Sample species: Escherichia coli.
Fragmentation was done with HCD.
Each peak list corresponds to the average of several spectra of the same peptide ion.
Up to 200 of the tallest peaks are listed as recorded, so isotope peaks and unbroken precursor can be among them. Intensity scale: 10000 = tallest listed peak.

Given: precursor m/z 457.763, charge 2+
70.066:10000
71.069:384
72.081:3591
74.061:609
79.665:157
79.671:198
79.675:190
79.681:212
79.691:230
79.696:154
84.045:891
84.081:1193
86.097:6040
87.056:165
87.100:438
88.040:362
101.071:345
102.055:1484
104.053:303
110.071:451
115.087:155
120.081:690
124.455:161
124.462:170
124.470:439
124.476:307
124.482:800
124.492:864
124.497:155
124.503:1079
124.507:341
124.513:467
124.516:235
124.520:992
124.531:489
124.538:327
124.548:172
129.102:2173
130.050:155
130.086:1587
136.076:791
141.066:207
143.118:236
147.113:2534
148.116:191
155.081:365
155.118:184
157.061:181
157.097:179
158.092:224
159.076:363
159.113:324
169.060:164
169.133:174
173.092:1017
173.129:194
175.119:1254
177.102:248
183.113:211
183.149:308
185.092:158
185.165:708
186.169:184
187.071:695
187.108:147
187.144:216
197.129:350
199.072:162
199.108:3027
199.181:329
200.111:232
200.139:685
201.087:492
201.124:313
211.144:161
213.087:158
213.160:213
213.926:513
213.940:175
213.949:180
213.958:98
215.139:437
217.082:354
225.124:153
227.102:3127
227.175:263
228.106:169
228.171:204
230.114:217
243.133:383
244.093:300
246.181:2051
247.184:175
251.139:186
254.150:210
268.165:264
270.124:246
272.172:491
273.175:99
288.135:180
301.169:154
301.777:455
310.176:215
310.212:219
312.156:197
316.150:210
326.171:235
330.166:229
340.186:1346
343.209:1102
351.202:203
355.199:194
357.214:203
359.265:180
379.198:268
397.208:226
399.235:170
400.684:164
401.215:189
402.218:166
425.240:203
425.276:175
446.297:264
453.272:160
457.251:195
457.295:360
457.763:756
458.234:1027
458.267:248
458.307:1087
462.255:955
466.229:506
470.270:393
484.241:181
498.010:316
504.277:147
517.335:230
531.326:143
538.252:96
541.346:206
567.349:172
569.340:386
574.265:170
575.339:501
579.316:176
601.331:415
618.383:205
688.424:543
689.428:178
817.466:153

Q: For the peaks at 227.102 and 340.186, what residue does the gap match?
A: The interval measures 113.084 and matches leucine or isoleucine (L/I), residue mass 113.084.

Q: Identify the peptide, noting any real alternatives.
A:
1) PELISEVK 99%

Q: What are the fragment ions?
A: 70.066 [imm(P)], 86.097 [imm(L/I)], 72.081 [imm(V)], 227.102 [b2], 199.108 [a2], 147.113 [y1], 129.102 [y1-H2O], 246.181 [y2], 130.086 [y1-NH3], 102.055 [imm(E)], 340.186 [b3], 84.081 [imm(K-NH3)], 462.255 [y4], 84.045 [imm(E-H2O)], 457.763 [precursor++], 688.424 [y6], 575.339 [y5], 87.100 [imm(L/I) isotope], 215.139 [EL-CO internal], 71.069 [imm(P) isotope], 243.133 [EL internal], 217.082 [SE internal], 199.181 [LI-CO internal], 201.124 [IS internal], 227.175 [LI internal], 458.267 [precursor++ isotope], 200.111 [a2 isotope], 330.166 [ISE internal], 183.113 [IS-H2O internal], 316.150 [SEV internal], 228.171 [y2-H2O], 357.214 [y3-H2O], 312.156 [ISE-H2O internal], 173.129 [IS-CO internal], 148.116 [y1 isotope], 689.428 [y6 isotope], 425.276 [a4], 247.184 [y2 isotope], 228.106 [b2 isotope], 199.072 [SE-H2O internal], 453.272 [b4], 225.124 [EL-H2O internal], 817.466 [y7]

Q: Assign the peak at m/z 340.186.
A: m/z 340.186 is identified as b3, representing the first 3 residues (PEL), charge 1+.